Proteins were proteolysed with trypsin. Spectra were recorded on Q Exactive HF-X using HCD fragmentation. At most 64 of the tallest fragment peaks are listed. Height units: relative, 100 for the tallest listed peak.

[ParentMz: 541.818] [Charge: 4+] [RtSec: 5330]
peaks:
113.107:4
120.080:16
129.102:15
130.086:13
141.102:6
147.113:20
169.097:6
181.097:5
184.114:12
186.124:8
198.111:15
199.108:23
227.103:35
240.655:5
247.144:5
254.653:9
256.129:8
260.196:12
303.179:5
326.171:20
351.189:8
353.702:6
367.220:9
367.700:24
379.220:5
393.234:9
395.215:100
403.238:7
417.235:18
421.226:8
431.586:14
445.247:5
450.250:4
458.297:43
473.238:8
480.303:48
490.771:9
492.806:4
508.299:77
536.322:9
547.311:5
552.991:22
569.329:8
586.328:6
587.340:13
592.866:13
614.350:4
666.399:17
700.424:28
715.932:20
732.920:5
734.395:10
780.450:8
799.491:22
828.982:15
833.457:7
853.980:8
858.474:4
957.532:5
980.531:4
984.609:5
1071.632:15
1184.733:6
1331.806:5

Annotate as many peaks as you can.
y1 = 147.113 | y2 = 260.196 | y4 = 458.297 | y5 = 587.340 | y6 = 700.424 | y7 = 799.491 | y8 = 984.609 | y8^2+ = 492.806 | y9 = 1071.632 | y9^2+ = 536.322 | y10 = 1184.733 | y10^2+ = 592.866 | y11^2+ = 666.399 | y12^2+ = 715.932 | y13^2+ = 780.450 | y14^2+ = 828.982 | y14^3+ = 552.991 | b3 = 395.215 | b3^2+ = 198.111 | b4 = 508.299 | b4^2+ = 254.653 | b5^2+ = 303.179 | b6 = 734.395 | b6^2+ = 367.700 | b7 = 833.457 | b7^2+ = 417.235 | b8 = 980.531 | b8^2+ = 490.771 | b9^2+ = 547.311 | b12^2+ = 732.920 | b14^2+ = 853.980 | y1-H2O = 129.102 | y1-NH3 = 130.086 | y5-H2O = 569.329 | a3 = 367.220 | a4 = 480.303 | int PT-H2O = 181.097 | int PT = 199.108 | int PE = 227.103 | int VF = 247.144 | int PEV = 326.171 | int PEVF = 473.238 | F immonium = 120.080

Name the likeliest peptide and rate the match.
RTHLPEVFLSK(+57.02)VLEPTLK
ID confidence: probable, 90%

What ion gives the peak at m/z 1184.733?
For m/z 1184.733, the assignment is y10: the last 10 residues (LSKVLEPTLK), charge 1+.

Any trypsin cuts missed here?
Yes: after R1 (1 in all).

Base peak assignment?
Ion b3 is the peak at m/z 395.215: the first 3 residues (RTH), charge 1+.

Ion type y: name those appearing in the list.
y1, y2, y4, y5, y6, y7, y8, y9, y10, y11, y12, y13 and y14.